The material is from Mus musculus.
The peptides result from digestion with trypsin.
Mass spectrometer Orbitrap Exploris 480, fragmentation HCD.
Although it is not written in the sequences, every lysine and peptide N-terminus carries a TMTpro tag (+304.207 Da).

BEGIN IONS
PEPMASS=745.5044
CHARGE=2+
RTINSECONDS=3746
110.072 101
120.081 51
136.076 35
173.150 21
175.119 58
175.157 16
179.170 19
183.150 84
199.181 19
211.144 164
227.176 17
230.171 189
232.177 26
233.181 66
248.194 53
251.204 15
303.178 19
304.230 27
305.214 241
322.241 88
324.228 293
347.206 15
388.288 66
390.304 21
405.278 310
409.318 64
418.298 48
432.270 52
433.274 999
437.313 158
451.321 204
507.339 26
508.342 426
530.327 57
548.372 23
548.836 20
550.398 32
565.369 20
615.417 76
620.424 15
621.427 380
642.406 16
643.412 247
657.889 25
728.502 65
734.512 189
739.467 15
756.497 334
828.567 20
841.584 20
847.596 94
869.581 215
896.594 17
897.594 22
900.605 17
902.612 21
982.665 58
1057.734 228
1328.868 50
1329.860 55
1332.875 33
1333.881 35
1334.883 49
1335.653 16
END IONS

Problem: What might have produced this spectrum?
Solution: QPLLIIGK
Chance of being right: 99%

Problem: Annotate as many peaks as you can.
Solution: 183.150 (internal PL-CO) | 199.181 (internal LL-CO) | 211.144 (internal PL) | 227.176 (internal LL) | 305.214 (cleaved tag) | 324.228 (internal PLL) | 405.278 (a1+) | 433.274 (b1+) | 437.313 (internal PLLI) | 451.321 (y1+) | 508.342 (y2+) | 530.327 (b2+) | 550.398 (internal PLLII) | 615.417 (a3+) | 621.427 (y3+) | 643.412 (b3+) | 728.502 (a4+) | 734.512 (y4+) | 739.467 (b4-NH3+) | 756.497 (b4+) | 841.584 (a5+) | 847.596 (y5+) | 869.581 (b5+) | 982.665 (b6+) | 1057.734 (y7+)

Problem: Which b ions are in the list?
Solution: b1, b2, b3, b4, b5 and b6.

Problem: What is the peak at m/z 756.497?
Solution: m/z 756.497 corresponds to b4+, i.e. the first 4 residues (QPLL), charge 1+.

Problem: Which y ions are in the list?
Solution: y1, y2, y3, y4, y5 and y7.

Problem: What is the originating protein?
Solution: 2-hydroxyacyl-CoA lyase 1 (Hacl1, Q9QXE0), residues 218 to 225.